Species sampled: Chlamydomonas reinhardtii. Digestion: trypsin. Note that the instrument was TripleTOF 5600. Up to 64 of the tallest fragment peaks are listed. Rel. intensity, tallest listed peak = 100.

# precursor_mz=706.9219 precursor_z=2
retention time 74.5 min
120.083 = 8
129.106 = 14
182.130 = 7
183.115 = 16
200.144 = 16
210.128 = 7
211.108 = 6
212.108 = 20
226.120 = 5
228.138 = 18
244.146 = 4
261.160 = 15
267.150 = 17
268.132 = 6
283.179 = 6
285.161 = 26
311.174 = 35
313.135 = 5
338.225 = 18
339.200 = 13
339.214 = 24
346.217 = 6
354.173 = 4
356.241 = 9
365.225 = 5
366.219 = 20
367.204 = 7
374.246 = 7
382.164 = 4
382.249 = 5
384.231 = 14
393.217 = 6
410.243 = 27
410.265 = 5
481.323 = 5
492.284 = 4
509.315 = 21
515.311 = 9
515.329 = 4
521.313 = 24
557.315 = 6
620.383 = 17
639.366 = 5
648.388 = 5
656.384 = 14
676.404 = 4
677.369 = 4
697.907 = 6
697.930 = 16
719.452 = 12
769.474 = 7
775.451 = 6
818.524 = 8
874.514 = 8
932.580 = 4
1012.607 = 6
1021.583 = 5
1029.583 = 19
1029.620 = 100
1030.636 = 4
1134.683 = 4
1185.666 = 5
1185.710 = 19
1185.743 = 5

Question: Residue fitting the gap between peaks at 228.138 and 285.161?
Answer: Spacing 57.023 -> glycine (G), residue mass 57.021.

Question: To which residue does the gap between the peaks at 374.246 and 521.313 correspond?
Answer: Observed difference: 147.067. Matching residue: phenylalanine (F). Residue mass: 147.068.

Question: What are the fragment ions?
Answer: 261.16 -> y2, 374.25 -> y3, 521.31 -> y4, 620.38 -> y5, 719.45 -> y6, 818.52 -> y7, 932.58 -> y8, 1029.62 -> y9, 515.31 -> y9^2, 1185.71 -> y11, 228.14 -> b2, 285.16 -> b3, 384.23 -> b4, 1012.61 -> y9-NH3, 210.13 -> b2-H2O, 211.11 -> b2-NH3, 267.15 -> b3-H2O, 268.13 -> b3-NH3, 366.22 -> b4-H2O, 367.20 -> b4-NH3, 677.37 -> b7-NH3, 775.45 -> b8-H2O, 874.51 -> b9-H2O, 1021.58 -> b10-H2O, 1134.68 -> b11-H2O, 200.14 -> a2, 697.93 -> prec-H2O^2, 311.17 -> int(VPN), 346.22 -> int(VVF), 410.24 -> int(VPNV), 509.32 -> int(PNVVV), 656.38 -> int(PNVVVF), 120.08 -> F immonium

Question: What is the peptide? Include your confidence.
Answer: QVGVPNVVVFLNK, 99%

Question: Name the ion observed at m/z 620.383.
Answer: m/z 620.383 corresponds to y5, i.e. the last 5 residues (VFLNK), charge 1+.

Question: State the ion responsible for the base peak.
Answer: m/z 1029.620 is labelled y9, which refers to the last 9 residues (PNVVVFLNK), charge 1+.